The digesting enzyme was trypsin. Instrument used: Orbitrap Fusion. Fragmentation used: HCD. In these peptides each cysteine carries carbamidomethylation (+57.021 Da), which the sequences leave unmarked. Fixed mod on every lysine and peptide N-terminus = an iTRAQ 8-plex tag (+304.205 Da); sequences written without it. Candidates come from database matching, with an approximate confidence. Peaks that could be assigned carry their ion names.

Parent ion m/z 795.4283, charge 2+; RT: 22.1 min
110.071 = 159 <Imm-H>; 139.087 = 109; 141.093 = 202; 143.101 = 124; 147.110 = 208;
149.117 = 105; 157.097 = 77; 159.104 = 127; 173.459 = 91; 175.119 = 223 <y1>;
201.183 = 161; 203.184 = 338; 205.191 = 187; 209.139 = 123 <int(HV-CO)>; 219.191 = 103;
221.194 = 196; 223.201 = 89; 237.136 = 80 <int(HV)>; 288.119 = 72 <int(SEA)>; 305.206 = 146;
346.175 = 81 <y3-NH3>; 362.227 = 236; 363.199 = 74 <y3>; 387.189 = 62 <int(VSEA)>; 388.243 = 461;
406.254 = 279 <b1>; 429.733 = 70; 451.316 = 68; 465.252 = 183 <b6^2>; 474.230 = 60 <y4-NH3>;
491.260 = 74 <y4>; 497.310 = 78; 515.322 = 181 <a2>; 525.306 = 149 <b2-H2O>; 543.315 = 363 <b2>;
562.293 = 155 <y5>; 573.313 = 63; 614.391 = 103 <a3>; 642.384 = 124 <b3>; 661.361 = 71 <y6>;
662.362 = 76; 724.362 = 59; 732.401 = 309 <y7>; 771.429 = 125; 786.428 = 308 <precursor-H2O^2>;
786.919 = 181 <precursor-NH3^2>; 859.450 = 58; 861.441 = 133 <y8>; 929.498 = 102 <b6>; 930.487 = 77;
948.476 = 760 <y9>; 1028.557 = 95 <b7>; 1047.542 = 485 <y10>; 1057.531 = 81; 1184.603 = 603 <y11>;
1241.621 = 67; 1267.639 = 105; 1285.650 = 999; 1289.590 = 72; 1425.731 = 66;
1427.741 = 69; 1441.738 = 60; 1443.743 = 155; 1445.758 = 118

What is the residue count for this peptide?
12 residues long.

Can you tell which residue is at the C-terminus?
Arginine, symbol R.

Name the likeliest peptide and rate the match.
- THVSEAVAQSTR (99%)

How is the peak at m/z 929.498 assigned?
The peak at m/z 929.498 is assigned to b6, which represents the first 6 residues (THVSEA), charge 1+.

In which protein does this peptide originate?
Triosephosphate isomerase (A0A8D1F0W1), residues 232 to 243 (other genes whose proteins hold it: 8).